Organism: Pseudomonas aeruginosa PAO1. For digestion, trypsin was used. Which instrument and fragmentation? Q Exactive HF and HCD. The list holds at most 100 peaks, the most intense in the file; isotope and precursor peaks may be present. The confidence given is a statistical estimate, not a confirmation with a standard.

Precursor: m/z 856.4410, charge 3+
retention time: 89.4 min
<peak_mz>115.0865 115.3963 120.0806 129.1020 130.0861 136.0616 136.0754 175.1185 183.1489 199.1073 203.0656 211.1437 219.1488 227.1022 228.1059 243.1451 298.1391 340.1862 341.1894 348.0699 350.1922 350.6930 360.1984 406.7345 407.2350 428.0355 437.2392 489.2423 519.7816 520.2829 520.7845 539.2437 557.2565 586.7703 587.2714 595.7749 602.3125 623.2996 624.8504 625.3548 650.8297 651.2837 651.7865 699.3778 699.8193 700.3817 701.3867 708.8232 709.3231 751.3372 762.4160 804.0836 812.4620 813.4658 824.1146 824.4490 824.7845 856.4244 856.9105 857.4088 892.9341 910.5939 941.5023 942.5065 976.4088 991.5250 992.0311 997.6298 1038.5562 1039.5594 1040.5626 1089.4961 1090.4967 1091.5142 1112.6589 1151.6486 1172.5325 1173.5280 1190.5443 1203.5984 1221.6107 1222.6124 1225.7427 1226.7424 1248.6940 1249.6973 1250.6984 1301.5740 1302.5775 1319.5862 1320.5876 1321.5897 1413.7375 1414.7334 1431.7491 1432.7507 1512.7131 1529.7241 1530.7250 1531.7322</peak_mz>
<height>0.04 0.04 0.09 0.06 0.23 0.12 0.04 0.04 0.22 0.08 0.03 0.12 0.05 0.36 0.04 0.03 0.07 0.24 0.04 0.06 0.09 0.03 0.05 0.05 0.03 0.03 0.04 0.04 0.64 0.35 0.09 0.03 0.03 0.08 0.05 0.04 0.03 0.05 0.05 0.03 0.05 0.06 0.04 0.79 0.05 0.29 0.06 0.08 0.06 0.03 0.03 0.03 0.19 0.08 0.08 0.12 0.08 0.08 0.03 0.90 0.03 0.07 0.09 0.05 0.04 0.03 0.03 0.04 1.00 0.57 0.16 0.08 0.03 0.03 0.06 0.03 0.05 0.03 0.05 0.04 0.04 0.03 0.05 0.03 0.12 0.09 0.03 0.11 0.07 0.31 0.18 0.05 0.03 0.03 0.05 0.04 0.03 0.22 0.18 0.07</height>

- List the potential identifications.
  DSLST(ph)ALAHLTEPLPELPIEQGR
Match confidence: fairly confident

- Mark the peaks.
  y(1) 175.12
int PL-CO 183.15
int EP-CO 199.11
b(2) 203.07
int PL 211.14
int EP 227.10
int EP M+1 228.11
b(3)-H2O 298.14
int EPL 340.19
int EPL M+1 341.19
y(6)(2+) 350.19
y(6)(2+) M+1 350.69
y(3) 360.20
y(7)(2+) 406.73
y(7)(2+) M+1 407.24
int EPLP 437.24
y(4) 489.24
y(9)(2+) 519.78
y(9)(2+) M+1 520.28
y(9)(2+) M+2 520.78
b(6)-H3PO4 557.26
b(11)-H2O(2+) 586.77
b(11)-H2O(2+) M+1 587.27
b(11)(2+) 595.77
y(11)(2+) 624.85
y(11)(2+) M+1 625.35
y(6) 699.38
b(13)-H2O(2+) 699.82
y(6) M+1 700.38
y(6) M+2 701.39
b(13)(2+) 708.82
b(13)(2+) M+1 709.32
y(7) 812.46
y(7) M+1 813.47
prec(3+) 856.42
y(8) 941.50
y(8) M+1 942.51
b(9) 976.41
b(10)-H3PO4 991.53
y(9) 1038.56
y(9) M+1 1039.56
y(9) M+2 1040.56
b(10) 1089.50
b(10) M+1 1090.50
y(10) 1151.65
b(11)-H2O 1172.53
b(11)-H2O M+1 1173.53
b(11) 1190.54
b(12)-H3PO4 1221.61
b(12)-H3PO4 M+1 1222.61
y(11) 1248.69
y(11) M+1 1249.70
y(11) M+2 1250.70
b(12)-H2O 1301.57
b(12)-H2O M+1 1302.58
b(12) 1319.59
b(12) M+1 1320.59
b(12) M+2 1321.59
b(14)-H3PO4 1431.75
b(14)-H3PO4 M+1 1432.75
b(14) 1529.72
b(14) M+1 1530.73
b(14) M+2 1531.73

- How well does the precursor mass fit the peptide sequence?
  Computed m/z 856.4299, giving +12.9 ppm error.

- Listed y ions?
  y1, y3, y4, y6, y7, y8, y9, y10 and y11.

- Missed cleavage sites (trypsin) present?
  No.